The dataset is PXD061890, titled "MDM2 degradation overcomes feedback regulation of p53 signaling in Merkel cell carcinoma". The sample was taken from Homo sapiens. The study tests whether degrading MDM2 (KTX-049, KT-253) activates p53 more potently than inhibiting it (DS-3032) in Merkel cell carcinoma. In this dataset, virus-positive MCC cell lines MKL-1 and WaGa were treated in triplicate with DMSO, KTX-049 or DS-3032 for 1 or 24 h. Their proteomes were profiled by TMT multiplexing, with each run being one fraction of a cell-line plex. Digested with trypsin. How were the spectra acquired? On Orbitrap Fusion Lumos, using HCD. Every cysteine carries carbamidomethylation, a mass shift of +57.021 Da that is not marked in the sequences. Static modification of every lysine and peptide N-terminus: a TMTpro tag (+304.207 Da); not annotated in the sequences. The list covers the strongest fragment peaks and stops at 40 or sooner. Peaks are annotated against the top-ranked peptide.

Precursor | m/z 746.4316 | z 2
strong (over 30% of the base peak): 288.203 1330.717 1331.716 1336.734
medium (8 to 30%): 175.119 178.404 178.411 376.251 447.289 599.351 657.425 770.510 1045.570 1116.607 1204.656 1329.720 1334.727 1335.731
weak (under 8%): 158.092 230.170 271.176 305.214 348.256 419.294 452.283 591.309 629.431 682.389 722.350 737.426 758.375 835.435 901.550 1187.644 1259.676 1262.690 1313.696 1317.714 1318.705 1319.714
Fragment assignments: 175.119: y1; 288.203: y2; 591.309: y5; 722.350: y6; 835.435: y7; 1045.570: y9; 1116.607: y10; 376.251: b1; 447.289: b2; 657.425: b4; 770.510: b5; 901.550: b6; 1204.656: b9; 158.092: y1-NH3; 271.176: y2-NH3; 348.256: a1; 419.294: a2; 629.431: a4; 737.426: parent-H2O^2; 305.214: tag ion
Assignment: AAPLLMSTDLR, probability 99%
Modified residues: only the fixed ones | Molecular formula: C59[13C]7H115N15[15N]2O19S | Monoisotopic mass: 1490.8451 Da | Precursor error: +2.3 ppm | Intensity explained: 50% | Backbone bonds with an ion: 7 of 10 | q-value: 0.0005 | Taxon: Homo sapiens | Cleavage: one end was not made by the enzyme